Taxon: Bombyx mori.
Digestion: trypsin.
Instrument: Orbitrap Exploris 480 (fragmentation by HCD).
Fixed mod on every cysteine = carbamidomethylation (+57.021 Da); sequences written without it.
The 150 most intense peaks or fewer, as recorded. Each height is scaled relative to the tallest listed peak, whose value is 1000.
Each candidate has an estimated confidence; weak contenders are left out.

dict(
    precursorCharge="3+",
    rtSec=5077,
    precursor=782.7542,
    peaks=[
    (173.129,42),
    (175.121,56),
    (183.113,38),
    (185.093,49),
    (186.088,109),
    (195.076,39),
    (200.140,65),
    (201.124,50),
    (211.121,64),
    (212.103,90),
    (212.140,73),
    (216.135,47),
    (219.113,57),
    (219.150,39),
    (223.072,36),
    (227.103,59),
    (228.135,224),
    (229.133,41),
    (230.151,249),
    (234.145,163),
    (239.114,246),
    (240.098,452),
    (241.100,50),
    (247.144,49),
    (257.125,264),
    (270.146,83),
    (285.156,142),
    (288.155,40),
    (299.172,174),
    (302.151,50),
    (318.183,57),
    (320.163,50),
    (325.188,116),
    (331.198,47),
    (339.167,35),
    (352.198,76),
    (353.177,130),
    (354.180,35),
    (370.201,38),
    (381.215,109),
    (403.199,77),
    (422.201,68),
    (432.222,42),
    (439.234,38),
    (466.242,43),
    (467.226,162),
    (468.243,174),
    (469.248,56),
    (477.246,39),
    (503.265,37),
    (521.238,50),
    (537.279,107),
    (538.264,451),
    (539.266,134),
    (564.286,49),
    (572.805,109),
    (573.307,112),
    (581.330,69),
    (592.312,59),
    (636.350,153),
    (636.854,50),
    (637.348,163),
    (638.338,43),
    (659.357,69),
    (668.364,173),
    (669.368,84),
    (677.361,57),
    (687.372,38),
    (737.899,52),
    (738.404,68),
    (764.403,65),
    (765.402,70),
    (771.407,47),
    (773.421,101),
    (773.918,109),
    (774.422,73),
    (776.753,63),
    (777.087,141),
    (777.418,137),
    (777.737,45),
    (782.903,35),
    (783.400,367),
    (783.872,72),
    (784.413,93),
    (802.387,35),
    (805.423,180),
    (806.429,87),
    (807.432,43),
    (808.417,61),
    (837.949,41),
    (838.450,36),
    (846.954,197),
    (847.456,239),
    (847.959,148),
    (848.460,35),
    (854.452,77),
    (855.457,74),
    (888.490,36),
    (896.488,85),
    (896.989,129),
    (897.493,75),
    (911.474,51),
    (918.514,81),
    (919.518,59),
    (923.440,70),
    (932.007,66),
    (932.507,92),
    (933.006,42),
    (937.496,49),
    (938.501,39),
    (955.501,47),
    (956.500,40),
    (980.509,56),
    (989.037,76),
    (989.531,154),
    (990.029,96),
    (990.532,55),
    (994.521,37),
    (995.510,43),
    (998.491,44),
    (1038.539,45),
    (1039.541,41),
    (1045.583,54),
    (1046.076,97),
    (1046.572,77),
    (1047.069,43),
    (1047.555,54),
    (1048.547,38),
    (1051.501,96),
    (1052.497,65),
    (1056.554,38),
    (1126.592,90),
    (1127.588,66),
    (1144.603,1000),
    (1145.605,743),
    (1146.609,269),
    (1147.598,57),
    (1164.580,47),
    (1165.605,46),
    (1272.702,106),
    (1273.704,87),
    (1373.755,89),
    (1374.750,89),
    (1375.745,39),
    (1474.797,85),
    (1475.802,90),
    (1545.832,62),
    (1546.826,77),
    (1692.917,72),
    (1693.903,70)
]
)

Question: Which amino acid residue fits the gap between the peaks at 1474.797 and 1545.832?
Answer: The two peaks differ by 71.035; this matches alanine (A), residue mass 71.037.

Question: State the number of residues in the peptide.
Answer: It contains 21 residues.

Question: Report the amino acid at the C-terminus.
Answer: Lysine, symbol K.

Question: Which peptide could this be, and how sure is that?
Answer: QQINAVFATTKPEIHSLSFSK, probability 99%

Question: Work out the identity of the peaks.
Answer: y2 234.145 | y3 381.215 | y4 468.243 | y5 581.330 | y6 668.364 | y7 805.423 | y8 918.514 | y9 1047.555 | y10 1144.603 | y10^2 572.805 | y11 1272.702 | y12 1373.755 | y12^2 687.372 | y13 1474.797 | y13^2 737.899 | y14 1545.832 | y14^2 773.421 | y15^2 846.954 | y16^2 896.488 | y17^2 932.007 | y18^2 989.037 | b2 257.125 | y2-H2O 216.135 | y10-H2O 1126.592 | y15-H2O^2 837.949 | y18-NH3^2 980.509 | b2-H2O 239.114 | b2-NH3 240.098 | b3-H2O 352.198 | b4-H2O 466.242 | b4-NH3 467.226 | b5-H2O 537.279 | b5-NH3 538.264 | b6-H2O 636.350 | b8-H2O 854.452 | b9-H2O 955.501 | b10-H2O 1056.554 | a2 229.133 | prec-H2O^3 776.753 | prec-NH3^3 777.087 | int. SL-CO 173.129 | int. SL-H2O 183.113 | int. NA 186.088 | int. IN-CO 200.140 | int. SL 201.124 | int. TK-H2O 212.140 | int. FA 219.113 | int. VF-CO 219.150 | int. PE 227.103 | int. IN 228.135 | int. TK 230.151 | int. VF 247.144 | int. SLS-H2O 270.146 | int. NAV 285.156 | int. SLS 288.155 | int. INA 299.172 | int. FAT-H2O 302.151 | int. AVF 318.183 | int. FAT 320.163 | int. TTK 331.198 | int. PEIH 477.246 | int. PEIHSL 677.361 | b2-NH3+i 241.100 | y4+i 469.248 | b5-NH3+i 539.266 | y10^2+i 573.307 | y6+i 669.368 | y13^2+i 738.404 | y14^2+i 773.918 | y14^2+2i 774.422 | prec-NH3^3+i 777.418 | y7+i 806.429 | y7+2i 807.432 | y15-H2O^2+i 838.450 | y15^2+i 847.456 | y15^2+2i 847.959 | y15^2+3i 848.460 | b8-H2O+i 855.457 | y16^2+i 896.989 | y16^2+2i 897.493 | y8+i 919.518 | y17^2+i 932.507 | y17^2+2i 933.006 | b9-H2O+i 956.500 | y18^2+i 989.531 | y18^2+2i 990.029 | y18^2+3i 990.532 | y10-H2O+i 1127.588 | y10+i 1145.605 | y10+2i 1146.609 | y11+i 1273.704 | y12+i 1374.750 | y12+2i 1375.745 | y13+i 1475.802 | y14+i 1546.826

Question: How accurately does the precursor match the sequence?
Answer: Calc. m/z 782.7533, error +1.2 ppm.

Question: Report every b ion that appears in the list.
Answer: b2.

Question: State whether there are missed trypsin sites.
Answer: Missed sites: 0.

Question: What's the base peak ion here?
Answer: The signal at m/z 1144.603 is annotated y10: the last 10 residues (PEIHSLSFSK), charge 1+.